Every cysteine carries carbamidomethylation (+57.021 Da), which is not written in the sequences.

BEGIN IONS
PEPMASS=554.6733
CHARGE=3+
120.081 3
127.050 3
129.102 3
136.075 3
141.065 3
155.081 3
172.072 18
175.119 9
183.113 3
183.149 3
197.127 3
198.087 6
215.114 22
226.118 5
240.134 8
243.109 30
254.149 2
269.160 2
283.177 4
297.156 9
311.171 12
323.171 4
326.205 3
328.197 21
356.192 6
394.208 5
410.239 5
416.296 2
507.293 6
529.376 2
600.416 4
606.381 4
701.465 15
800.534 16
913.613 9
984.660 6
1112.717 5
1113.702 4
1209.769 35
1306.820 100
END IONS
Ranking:
* GGGALPPGAAIVTALLKR, very strong, 99%
PTMs: none
Elemental formula: C75H132N22O20
Precursor mass error: -0.5 ppm
Matched intensity: 83%
Bonds covered: 13 of 17
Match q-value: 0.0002
Taxon: Verticillium dahliae
Residues the ladder does not order: G8-A9, L16-K17
Peak assignments: 175.119 [y1] | 416.296 [y3] | 529.376 [y4] | 600.416 [y5] | 701.465 [y6] | 800.534 [y7] | 913.613 [y8] | 984.660 [y9] | 1112.717 [y11] | 1209.769 [y12] | 1306.820 [y13] | 172.072 [b3] | 243.109 [b4] | 356.192 [b5] | 215.114 [a4] | 328.197 [a5] | 155.081 [int(PG)] | 226.118 [int(PGA)] | 297.156 [int(PGAA)] | 323.171 [int(PPGA)] | 394.208 [int(PPGAA)] | 410.239 [int(PGAAI)] | 507.293 [int(PPGAAI)]

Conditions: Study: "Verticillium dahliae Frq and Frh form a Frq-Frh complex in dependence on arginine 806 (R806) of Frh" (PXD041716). organism=Verticillium dahliae JR2. Conditions of this sample: strain: JR2; material: mycelium; medium: simulated xylem medium; time: 2 days; extract: GFP pull-down eluate. Digestion enzyme: trypsin. The data come from Q Exactive HF. The peak lists were processed by MaxQuant, which moves fragments of known charge to their 1+ m/z.